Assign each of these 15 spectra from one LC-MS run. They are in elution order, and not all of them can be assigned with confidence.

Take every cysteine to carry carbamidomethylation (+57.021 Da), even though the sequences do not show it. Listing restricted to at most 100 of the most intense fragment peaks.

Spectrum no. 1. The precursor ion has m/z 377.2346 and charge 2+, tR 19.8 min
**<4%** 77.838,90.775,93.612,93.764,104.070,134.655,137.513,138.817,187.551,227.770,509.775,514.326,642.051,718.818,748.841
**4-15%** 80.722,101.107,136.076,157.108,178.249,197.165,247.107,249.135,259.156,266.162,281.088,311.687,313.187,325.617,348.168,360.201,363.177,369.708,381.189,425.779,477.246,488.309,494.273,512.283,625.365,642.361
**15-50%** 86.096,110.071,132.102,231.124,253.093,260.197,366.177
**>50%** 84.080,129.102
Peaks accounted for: nothing assigned
First choice: no reliable match

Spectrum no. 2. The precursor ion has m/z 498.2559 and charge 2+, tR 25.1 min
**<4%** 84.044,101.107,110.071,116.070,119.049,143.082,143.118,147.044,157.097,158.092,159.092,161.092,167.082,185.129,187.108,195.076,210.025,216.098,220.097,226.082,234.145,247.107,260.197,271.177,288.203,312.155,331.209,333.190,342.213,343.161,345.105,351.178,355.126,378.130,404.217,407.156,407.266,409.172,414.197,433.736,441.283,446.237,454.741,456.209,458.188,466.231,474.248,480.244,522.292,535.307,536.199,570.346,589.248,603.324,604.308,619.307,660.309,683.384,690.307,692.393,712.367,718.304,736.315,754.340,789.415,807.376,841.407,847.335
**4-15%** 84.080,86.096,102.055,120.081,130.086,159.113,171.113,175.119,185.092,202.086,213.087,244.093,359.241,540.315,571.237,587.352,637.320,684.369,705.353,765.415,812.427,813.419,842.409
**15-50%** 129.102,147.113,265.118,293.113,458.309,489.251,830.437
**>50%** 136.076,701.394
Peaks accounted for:
147.113,y1 +K
260.197,y2 +I
765.415,y7
433.736,y8^2 +T
736.315,b7
129.102,y1-H2O
130.086,y1-NH3
213.087,b2-H2O
718.304,b7-H2O
102.055,a1
489.251,parent-H2O^2
84.044,E-H2O immonium
84.080,K-NH3 immonium
86.096,L/I immonium
101.107,K immonium
136.076,Y immonium
First choice: ETGYGVEIK
Estimated probability: 40%
Likely interfering peptide: YENEVALR (2+), giving y1 175.119, y2 288.203, b2 293.113, y3 359.241, b3 407.156, y4 458.309, b4 536.199, y5 587.352, y6 701.394, y7 830.437

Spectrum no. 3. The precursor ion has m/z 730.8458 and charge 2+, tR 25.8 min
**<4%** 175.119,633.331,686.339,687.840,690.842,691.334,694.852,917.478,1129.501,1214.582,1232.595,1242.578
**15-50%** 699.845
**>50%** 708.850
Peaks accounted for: nothing assigned
First choice: no peptide assigned

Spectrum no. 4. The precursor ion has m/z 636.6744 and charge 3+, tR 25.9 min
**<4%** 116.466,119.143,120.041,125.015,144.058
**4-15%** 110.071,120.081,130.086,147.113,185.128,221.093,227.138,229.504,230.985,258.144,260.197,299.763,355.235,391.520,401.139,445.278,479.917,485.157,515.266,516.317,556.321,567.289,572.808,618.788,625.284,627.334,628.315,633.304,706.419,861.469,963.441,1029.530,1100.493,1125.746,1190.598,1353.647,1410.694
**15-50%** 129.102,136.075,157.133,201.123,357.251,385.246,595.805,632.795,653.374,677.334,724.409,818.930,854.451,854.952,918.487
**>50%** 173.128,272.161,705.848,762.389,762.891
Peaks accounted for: nothing assigned
First choice: none found

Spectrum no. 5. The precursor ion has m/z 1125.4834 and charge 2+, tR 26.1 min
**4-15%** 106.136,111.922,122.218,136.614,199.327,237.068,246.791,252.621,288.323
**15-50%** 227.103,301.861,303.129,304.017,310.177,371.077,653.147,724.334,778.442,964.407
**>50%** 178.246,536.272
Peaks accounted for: nothing assigned
First choice: no reliable match

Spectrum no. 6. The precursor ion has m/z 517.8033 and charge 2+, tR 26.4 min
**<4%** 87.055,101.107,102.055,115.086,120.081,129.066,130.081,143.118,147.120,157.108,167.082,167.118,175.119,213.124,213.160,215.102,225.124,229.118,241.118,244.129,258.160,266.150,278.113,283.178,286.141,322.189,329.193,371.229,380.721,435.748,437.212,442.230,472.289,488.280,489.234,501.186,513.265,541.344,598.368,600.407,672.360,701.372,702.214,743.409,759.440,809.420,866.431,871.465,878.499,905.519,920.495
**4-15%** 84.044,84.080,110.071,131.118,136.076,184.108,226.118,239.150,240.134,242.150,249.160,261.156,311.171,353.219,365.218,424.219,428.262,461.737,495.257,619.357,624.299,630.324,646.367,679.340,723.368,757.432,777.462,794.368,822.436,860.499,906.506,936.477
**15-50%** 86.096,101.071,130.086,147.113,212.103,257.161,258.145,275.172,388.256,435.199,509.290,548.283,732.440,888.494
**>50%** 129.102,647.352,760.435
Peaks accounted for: nothing assigned
First choice: not identified

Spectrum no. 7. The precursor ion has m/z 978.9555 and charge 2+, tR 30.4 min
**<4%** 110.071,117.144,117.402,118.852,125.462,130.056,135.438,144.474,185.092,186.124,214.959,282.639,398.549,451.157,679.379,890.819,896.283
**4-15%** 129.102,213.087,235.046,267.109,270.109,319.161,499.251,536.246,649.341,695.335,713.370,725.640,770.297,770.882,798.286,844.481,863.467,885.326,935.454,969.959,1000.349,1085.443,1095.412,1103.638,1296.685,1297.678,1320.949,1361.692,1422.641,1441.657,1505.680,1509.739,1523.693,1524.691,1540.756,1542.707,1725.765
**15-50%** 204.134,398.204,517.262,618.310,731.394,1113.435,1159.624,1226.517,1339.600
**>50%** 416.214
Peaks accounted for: nothing assigned
First choice: unknown

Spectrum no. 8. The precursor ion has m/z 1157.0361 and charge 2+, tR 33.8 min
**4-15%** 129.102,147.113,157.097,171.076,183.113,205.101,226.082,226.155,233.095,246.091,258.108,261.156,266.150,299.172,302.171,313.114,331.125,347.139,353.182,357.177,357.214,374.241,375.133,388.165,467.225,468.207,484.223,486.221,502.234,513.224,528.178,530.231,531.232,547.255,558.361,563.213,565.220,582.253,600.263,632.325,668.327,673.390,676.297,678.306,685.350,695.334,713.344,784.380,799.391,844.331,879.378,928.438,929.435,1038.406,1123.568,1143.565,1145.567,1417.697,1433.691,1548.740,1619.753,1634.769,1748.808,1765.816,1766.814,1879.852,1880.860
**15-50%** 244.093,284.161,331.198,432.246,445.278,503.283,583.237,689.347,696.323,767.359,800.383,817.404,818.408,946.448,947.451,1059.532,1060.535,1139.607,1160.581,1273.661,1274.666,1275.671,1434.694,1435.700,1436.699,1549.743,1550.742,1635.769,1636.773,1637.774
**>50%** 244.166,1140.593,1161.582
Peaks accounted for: nothing assigned
First choice: no peptide assigned
Several fragments fit a peptide of similar m/z: LSTMNESNCITLEQGEATSPK (2+), giving y1 147.113, y2 244.166, b3 302.171, y3 331.198, y4 432.246, y5 503.283, b5 547.255, y6 632.325, b6 676.297, y7 689.347, y8 817.404, y9 946.448, y10 1059.532, y11 1160.581, y12 1273.661, y13 1433.691, y15 1634.769

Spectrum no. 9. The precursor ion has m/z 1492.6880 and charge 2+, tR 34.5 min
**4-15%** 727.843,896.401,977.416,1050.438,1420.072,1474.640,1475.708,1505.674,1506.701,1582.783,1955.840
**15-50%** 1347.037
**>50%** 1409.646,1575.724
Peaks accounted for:
1575.724,y13
1409.646,b11
First choice: HYLCSDKTIYQDDEEKPFDELPNK
Estimated probability: 35%

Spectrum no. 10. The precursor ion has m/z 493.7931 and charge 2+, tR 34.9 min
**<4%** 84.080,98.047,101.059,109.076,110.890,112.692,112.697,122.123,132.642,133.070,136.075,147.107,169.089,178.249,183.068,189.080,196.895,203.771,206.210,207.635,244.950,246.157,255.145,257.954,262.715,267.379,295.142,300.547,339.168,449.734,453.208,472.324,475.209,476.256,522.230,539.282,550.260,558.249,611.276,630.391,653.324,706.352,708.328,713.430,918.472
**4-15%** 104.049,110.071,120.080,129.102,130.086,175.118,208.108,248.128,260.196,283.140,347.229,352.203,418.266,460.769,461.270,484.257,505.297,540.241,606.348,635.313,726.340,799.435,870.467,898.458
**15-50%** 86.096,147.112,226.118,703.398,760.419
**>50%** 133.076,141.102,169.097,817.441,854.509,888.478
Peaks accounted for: nothing assigned
First choice: not identified

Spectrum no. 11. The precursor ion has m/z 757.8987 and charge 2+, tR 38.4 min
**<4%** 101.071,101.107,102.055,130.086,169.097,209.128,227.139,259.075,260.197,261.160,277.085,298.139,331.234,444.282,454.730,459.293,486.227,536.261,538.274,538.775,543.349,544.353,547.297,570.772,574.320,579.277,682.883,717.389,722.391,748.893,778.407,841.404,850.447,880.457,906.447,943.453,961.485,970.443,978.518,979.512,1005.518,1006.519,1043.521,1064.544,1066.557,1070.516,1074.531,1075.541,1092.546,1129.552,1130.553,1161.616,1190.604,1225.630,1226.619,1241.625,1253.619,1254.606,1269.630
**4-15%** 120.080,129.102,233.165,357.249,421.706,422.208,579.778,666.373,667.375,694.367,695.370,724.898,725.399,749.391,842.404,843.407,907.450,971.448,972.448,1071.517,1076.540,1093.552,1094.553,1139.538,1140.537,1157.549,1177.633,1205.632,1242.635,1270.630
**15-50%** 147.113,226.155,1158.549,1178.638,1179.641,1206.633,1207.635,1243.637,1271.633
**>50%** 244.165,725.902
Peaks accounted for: nothing assigned
First choice: no peptide assigned
Several fragments fit a peptide of similar m/z: RYNLFM[Oxidation]EVSLPK (2+), giving y1 147.113, y2 244.165, y3 357.249, y4 444.282, y5 543.349, b4 547.297, b5 694.367, b6 841.404, b7 970.443, b10 1269.630

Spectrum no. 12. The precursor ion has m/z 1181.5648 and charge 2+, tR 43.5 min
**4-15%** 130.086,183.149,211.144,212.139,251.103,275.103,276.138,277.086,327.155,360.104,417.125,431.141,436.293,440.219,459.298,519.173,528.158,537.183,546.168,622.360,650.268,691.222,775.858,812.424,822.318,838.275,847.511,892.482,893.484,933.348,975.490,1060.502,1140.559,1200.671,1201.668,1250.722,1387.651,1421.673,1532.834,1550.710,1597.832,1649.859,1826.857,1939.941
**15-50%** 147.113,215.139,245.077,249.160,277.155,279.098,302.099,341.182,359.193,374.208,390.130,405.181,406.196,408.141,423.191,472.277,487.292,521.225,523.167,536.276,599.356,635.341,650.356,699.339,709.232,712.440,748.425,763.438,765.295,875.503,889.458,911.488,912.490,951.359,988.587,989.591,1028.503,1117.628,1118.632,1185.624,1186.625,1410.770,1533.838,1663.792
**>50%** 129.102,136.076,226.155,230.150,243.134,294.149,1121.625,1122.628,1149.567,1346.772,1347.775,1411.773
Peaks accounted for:
147.113,y1 +K
294.149,y2 +M[Oxidation]
423.191,y3 +E
536.276,y4 +L
699.339,y5 +Y
812.424,y6 +L
975.490,y7 +Y
1185.624,y9 +PI
1410.770,y11 +PK
243.134,b2 +IE
406.196,b3 +Y
521.225,b4 +D
650.268,b5 +E
765.295,b6 +D
822.318,b7 +G
951.359,b8 +E
129.102,y1-H2O
130.086,y1-NH3
230.150,y2-CH4SO
276.138,y2-H2O
359.193,y3-CH4SO
405.181,y3-H2O
472.277,y4-CH4SO
635.341,y5-CH4SO
748.425,y6-CH4SO
911.488,y7-CH4SO
1121.625,y9-CH4SO
1346.772,y11-CH4SO
1532.834,y13-CH4SO
933.348,b8-H2O
215.139,a2
302.099,int(EDG)
360.104,int(DED)
374.208,int(PIY)
390.130,int(EYD-H2O)
408.141,int(EYD)
417.125,int(DEDG)
431.141,int(EDGE)
436.293,int(PKPI)
440.219,int(YLY)
487.292,int(PIYL)
523.167,int(YDED)
537.183,int(EYDE)
599.356,int(PKPIY)
650.356,int(PIYLY)
712.440,int(PKPIYL)
763.438,int(PIYLYL)
136.076,Y immonium
912.490,y7-CH4SO+i
1122.628,y9-CH4SO+i
1186.625,y9+i
1347.775,y11-CH4SO+i
1411.773,y11+i
1533.838,y13-CH4SO+i
First choice: IEYDEDGEPKPIYLYLEM[Oxidation]K with an M+1 precursor
Estimated probability: 90%
Bond coverage: 15 of 18
Residues the ladder does not order: I1-E2, P9-K10, P11-I12

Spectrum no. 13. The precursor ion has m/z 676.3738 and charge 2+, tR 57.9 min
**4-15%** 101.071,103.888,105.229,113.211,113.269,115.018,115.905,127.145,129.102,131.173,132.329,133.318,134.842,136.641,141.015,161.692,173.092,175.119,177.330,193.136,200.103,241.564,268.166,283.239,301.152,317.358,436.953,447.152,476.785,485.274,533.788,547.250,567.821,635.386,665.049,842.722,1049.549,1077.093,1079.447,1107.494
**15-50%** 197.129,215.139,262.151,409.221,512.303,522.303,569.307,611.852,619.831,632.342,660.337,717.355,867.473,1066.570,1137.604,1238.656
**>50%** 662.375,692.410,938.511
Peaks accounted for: nothing assigned
First choice: no peptide assigned

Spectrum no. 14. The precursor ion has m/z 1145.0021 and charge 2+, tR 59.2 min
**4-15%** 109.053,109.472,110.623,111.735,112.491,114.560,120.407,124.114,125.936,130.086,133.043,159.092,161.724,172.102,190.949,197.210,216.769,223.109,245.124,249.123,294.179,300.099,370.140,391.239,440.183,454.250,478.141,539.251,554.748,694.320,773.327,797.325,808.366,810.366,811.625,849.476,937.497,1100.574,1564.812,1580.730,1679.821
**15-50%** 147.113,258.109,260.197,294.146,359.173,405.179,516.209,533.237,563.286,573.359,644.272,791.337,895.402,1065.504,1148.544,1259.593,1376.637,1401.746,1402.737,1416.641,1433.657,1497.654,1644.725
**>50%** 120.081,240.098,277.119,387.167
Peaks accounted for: nothing assigned
First choice: unidentified

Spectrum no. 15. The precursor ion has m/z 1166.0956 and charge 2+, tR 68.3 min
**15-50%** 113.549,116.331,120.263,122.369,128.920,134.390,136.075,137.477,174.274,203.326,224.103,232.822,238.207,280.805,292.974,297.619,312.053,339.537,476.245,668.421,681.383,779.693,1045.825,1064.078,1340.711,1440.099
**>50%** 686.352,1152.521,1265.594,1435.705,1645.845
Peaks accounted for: nothing assigned
First choice: none found

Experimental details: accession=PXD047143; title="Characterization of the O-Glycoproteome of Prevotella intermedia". Source organism: Prevotella intermedia ATCC 25611 = DSM 20706. Experimental condition: strain: ATCC 25611. Digested with trypsin. Spectra were acquired on Orbitrap Fusion Lumos.